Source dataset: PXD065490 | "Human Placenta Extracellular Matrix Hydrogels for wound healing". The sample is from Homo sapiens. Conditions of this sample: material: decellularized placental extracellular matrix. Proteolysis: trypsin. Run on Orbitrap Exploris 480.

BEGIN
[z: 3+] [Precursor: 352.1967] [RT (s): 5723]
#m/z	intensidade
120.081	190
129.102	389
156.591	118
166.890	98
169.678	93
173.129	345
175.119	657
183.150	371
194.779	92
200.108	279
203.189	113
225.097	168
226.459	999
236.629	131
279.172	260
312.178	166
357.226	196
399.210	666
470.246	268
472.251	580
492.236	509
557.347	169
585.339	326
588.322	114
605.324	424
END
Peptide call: SIRDLASHR
Reliability: firm, 99%
Other possibilities: none
Modifications: none | Elemental formula: C43H75N17O14 | Calculated monoisotopic mass: 1053.5679 Da | Precursor mass error: +0.3 ppm | Cleavages seen: 6 of 8 | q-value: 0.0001 | Organism: Homo sapiens | Neutral mass: 1053.568 Da | Residues whose order the peaks leave open: S1-R3
Assigned peaks: 175.119 -> y1+ | 312.178 -> y2+ | 156.591 -> y2++ | 399.210 -> y3+ | 200.108 -> y3++ | 470.246 -> y4+ | 357.226 -> b3+ | 472.251 -> b4+ | 236.629 -> b4++ | 585.339 -> b5+ | 173.129 -> a2+ | 225.097 -> internal SH